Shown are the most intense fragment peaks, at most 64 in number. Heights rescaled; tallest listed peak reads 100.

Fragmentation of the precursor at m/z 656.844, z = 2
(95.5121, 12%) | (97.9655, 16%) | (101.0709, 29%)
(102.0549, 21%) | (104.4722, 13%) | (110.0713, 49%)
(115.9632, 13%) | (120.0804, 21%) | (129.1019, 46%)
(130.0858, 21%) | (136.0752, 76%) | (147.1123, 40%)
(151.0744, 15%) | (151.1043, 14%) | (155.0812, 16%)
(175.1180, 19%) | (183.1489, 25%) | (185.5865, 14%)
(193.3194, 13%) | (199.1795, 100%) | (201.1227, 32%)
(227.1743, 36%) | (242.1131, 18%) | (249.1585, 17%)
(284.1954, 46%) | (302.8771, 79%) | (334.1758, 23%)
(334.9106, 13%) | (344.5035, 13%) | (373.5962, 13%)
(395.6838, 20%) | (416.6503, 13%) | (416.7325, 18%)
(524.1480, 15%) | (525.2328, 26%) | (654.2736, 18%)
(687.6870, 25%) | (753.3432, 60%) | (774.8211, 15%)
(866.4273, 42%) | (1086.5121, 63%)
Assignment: ILGYIVEM[+31.9898]QSK
How sure: 90%
Modifications: dioxidation on M8
Formula: C58H97N13O19S
Monoisotopic mass: 1311.6744 Da
Explained intensity: 55%
Taxon: Mus musculus
Precursor neutral mass: 1311.673 Da
What each peak is: Imm-Q 101.0709 | Imm-E 102.0549 | y1-H2O 129.1019 | y1-NH3 130.0858 | Imm-Y 136.0752 | y1 147.1123 | a2 199.1795 | b2 227.1743 | b3 284.1954 | int(LGY) 334.1758 | y4 525.2328 | y5 654.2736 | y6 753.3432 | y7 866.4273 | y9 1086.5121

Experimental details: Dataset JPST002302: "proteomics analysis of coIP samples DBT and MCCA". Organism of origin: Mus musculus. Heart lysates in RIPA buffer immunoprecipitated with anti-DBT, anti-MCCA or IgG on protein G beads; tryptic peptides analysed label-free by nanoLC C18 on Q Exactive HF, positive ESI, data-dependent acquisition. Sample conditions: genotype: wild type; treatment: anti-MCCA antibody pull-down. The proteins underwent trypsin digestion. The method of fragmentation was HCD.